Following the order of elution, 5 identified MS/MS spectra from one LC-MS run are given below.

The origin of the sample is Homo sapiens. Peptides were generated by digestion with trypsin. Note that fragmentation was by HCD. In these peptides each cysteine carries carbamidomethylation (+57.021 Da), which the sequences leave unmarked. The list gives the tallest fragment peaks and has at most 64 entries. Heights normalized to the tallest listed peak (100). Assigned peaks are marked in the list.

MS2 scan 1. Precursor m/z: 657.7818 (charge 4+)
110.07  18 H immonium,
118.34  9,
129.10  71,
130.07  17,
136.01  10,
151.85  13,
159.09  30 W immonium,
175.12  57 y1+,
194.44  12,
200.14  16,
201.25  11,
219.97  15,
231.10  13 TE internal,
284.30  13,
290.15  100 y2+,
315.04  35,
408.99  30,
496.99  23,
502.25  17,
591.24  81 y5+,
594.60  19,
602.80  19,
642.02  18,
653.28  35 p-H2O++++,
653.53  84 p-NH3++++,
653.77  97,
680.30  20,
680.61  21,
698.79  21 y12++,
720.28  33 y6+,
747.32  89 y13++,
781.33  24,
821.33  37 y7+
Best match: DDEKNLWSM[Oxidation]PHDVSHTEADDDR
Posterior probability: 0.90
Theoretical neutral mass: 2627.0830 Da
Protein match: Melanoregulin (MREG, Q8N565)

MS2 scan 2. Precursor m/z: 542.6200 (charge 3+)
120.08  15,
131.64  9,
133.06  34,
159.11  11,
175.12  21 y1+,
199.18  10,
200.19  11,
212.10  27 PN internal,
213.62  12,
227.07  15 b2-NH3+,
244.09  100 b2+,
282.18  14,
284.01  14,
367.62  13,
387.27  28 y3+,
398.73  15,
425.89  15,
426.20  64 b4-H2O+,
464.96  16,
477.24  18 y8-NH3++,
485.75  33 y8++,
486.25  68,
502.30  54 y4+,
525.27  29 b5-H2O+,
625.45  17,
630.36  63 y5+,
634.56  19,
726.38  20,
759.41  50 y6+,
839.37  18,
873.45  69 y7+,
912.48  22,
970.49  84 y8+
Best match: DQISVLPNEQDLVR
Posterior probability: 0.90
Theoretical neutral mass: 1624.8420 Da
Protein match: C-Jun-amino-terminal kinase-interacting protein 4 (SPAG9, O60271)

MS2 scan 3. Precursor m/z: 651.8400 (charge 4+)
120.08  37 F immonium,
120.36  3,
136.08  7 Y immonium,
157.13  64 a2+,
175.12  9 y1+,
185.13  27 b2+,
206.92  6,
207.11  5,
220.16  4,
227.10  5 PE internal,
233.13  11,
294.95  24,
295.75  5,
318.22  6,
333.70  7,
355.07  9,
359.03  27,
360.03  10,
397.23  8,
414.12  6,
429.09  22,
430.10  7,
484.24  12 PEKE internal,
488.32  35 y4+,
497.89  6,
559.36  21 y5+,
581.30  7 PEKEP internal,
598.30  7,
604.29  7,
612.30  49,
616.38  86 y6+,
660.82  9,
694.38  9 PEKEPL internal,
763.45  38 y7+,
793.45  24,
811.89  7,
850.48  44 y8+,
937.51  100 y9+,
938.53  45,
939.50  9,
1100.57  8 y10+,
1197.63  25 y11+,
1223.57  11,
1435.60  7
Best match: ALPEKEPLVSDNNPYSSFGATLVR
Posterior probability: 0.90
Theoretical neutral mass: 2603.3231 Da
Protein match: Melanoregulin (MREG, Q8N565)

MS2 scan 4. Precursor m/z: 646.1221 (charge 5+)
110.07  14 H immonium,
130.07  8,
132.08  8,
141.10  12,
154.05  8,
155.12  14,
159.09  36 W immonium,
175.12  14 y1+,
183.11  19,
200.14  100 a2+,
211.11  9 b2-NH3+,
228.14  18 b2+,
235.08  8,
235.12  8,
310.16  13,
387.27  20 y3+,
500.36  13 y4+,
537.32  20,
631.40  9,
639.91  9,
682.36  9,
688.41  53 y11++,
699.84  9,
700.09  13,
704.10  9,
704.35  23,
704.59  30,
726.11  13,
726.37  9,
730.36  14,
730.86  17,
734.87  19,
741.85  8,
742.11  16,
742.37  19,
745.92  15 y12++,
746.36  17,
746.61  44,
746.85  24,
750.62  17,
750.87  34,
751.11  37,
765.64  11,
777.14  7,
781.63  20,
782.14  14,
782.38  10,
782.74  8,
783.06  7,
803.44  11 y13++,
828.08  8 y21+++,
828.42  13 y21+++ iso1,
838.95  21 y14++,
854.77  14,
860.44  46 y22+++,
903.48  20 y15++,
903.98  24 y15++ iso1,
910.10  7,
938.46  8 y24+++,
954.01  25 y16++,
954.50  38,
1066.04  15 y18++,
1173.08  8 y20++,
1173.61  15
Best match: NLWSM[Oxidation]PHDVSHTEADDDRTLYNLIVIR
Posterior probability: 0.99
Theoretical neutral mass: 3225.5513 Da
Protein match: Melanoregulin (MREG, Q8N565)

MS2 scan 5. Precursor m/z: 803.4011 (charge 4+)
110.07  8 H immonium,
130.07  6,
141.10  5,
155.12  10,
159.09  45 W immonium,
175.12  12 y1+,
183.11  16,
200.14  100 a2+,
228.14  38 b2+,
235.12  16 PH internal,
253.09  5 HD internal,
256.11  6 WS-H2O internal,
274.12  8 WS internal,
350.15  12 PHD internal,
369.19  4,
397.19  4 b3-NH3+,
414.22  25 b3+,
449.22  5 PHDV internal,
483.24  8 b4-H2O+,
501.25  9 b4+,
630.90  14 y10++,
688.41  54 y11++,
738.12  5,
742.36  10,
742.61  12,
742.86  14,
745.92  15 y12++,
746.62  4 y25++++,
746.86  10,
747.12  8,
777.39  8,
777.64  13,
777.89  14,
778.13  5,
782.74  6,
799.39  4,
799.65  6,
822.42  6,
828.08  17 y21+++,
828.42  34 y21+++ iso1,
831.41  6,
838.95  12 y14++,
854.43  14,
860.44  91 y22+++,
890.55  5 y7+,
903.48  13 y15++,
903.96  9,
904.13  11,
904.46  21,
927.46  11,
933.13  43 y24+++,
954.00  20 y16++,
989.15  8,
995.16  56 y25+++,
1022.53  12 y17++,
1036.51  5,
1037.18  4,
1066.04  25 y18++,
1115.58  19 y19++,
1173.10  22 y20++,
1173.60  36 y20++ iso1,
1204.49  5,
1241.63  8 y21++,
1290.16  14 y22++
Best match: NLWSMPHDVSHTEADDDRTLYNLIVIR
Posterior probability: 0.99
Theoretical neutral mass: 3209.5564 Da
Protein match: Melanoregulin (MREG, Q8N565)